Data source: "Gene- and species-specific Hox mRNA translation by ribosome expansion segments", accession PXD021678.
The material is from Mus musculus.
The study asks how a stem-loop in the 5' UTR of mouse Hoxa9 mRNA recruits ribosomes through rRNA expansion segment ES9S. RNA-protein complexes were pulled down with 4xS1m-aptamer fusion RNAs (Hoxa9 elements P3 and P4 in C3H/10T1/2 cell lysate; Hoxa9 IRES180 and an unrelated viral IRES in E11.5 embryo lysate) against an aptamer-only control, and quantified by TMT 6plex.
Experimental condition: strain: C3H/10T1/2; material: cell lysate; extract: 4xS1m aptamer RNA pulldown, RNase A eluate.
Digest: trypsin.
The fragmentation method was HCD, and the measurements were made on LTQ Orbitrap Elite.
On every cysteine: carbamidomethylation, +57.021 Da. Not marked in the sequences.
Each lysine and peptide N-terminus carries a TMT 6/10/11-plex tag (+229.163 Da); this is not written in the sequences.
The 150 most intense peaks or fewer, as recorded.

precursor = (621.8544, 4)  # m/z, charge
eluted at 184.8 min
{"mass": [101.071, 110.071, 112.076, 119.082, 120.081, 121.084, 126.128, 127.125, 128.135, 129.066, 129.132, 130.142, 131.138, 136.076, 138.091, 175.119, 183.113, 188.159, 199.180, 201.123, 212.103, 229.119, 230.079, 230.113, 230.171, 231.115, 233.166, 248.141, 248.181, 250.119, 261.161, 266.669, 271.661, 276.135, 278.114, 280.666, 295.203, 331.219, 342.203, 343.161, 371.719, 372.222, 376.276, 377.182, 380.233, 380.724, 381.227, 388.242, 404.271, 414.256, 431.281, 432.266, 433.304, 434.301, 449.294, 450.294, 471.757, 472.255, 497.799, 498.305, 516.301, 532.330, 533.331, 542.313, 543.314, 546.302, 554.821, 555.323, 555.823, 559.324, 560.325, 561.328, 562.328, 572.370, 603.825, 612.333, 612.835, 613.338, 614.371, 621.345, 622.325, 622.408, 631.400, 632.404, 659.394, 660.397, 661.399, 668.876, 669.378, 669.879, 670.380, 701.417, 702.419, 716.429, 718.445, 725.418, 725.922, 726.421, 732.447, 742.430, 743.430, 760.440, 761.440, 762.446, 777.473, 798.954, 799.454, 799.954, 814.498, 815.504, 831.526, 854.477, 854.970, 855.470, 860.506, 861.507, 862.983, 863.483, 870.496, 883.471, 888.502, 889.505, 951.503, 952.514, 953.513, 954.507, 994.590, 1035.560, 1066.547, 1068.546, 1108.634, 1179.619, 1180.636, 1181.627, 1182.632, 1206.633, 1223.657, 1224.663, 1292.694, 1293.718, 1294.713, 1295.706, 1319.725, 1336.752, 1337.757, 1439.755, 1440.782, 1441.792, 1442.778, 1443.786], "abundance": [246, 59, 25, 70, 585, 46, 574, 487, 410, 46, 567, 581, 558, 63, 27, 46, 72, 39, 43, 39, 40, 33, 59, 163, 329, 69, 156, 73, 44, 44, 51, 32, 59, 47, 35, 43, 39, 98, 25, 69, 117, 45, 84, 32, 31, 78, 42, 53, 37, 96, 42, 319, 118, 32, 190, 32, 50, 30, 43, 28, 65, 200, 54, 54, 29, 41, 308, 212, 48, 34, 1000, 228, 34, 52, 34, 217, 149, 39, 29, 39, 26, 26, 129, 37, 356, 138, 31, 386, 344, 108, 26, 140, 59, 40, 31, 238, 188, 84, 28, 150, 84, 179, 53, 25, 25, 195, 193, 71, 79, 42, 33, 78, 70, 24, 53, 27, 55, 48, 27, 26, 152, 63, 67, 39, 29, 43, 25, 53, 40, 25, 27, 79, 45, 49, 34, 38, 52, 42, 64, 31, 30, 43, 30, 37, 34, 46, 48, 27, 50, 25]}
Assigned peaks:
376.276: y1
295.203: y3 2+
718.445: y4
831.526: y5
994.590: y6
497.799: y6 2+
1108.634: y7
554.821: y7 2+
1223.657: y8
612.333: y8 2+
1336.752: y9
668.876: y9 2+
725.418: y10 2+
798.954: y11 2+
862.983: y12 2+
331.219: b1
432.266: b2
560.325: b3
659.394: b4
760.440: b5
888.502: b6
1035.560: b7
572.370: y3-NH3
701.417: y4-NH3
814.498: y5-NH3
546.302: y7-NH3 2+
1206.633: y8-NH3
603.825: y8-NH3 2+
1319.725: y9-NH3
854.477: y12-NH3 2+
414.256: b2-H2O
542.313: b3-H2O
742.430: b5-H2O
870.496: b6-H2O
404.271: a2
532.330: a3
631.400: a4
732.447: a5
860.506: a6
183.113: int. VT-H2O
201.123: int. VT
212.103: int. TQ-H2O
229.119: int. LD
230.079: int. DN
230.113: int. TQ
233.166: int. FI-CO
248.141: int. QF-CO
250.119: int. NY-CO
261.161: int. FI
276.135: int. QF
278.114: int. NY
342.203: int. ILD
343.161: int. LDN
377.182: int. TQF
101.071: Q immonium
120.081: F immonium
136.076: Y immonium
230.171: intact tag
126.128: tag reporter
127.125: tag reporter
128.135: tag reporter
129.132: tag reporter
130.142: tag reporter
131.138: tag reporter
121.084: F immonium M+1
498.305: y6 2+ M+1
533.331: a3 M+1
543.314: b3-H2O M+1
555.323: y7 2+ M+1
555.823: y7 2+ M+2
561.328: b3 M+1
562.328: b3 M+2
612.835: y8 2+ M+1
613.338: y8 2+ M+2
632.404: a4 M+1
660.397: b4 M+1
661.399: b4 M+2
669.378: y9 2+ M+1
669.879: y9 2+ M+2
670.380: y9 2+ M+3
702.419: y4-NH3 M+1
725.922: y10 2+ M+1
726.421: y10 2+ M+2
743.430: b5-H2O M+1
761.440: b5 M+1
762.446: b5 M+2
799.454: y11 2+ M+1
799.954: y11 2+ M+2
815.504: y5-NH3 M+1
854.970: y12-NH3 2+ M+1
855.470: y12-NH3 2+ M+2
861.507: a6 M+1
863.483: y12 2+ M+1
889.505: b6 M+1
1224.663: y8 M+1
1337.757: y9 M+1
Candidate sequences:
1. TTQVTQFILDNYIERGK [99%]
Modified residues: only the fixed ones
Formula: C106[13C]8H184N26[15N]2O33
Monoisotopic mass: 2483.3790 Da
Mass error: +3.8 ppm
Intensity explained: 84%
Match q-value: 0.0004
Protein's organism: Mus musculus
Precursor neutral mass: 2483.388 Da